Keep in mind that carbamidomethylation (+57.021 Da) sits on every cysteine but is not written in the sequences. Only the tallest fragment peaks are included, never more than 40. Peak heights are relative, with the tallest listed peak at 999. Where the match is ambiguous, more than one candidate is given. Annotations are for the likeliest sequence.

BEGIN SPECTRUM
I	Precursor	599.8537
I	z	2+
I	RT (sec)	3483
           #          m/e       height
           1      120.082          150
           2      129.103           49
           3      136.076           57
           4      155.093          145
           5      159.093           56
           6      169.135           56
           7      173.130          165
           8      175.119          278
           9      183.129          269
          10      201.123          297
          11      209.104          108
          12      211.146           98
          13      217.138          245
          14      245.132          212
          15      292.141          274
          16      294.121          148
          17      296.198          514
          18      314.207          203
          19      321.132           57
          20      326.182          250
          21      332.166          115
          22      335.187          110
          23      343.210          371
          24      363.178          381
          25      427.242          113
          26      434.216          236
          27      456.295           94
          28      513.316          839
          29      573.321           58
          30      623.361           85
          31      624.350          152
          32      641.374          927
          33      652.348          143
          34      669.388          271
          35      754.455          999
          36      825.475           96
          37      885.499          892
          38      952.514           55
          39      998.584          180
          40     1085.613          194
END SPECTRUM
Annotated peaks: 175.119 -> y1 +R; 343.210 -> y3 +PA; 456.295 -> y4 +L; 513.316 -> y5 +G; 641.374 -> y6 +Q; 754.455 -> y7 +L; 885.499 -> y8 +M; 998.584 -> y9 +I; 1085.613 -> y10 +S; 201.123 -> b2 +LS; 314.207 -> b3 +I; 326.182 -> y3-NH3; 624.350 -> y6-NH3; 296.198 -> b3-H2O; 427.242 -> b4-H2O; 173.130 -> a2; 211.146 -> int LP; 217.138 -> int IM-CO; 245.132 -> int IM; 332.166 -> int SIM
Possible peptides:
1. LSIMLQGLPAR (confidence 99%)
Elemental formula: C53H95N15O14S
Calculated mass: 1197.6904 Da
Bond coverage: 9 of 10
From protein: 3-oxo-tetronate 4-phosphate decarboxylase (BruAb2_0140, Q579U8)
Residues: 185-195
Species: Brucella abortus
Neutral mass: 1197.693 Da
Order not fixed by the main ion series: P9-A10

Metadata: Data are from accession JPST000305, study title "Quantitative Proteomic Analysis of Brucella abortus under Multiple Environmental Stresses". Organism of origin: Brucella abortus. Sample details: strain: 104-M; material: cells. For digestion, trypsin was used. Instrument: Q Exactive.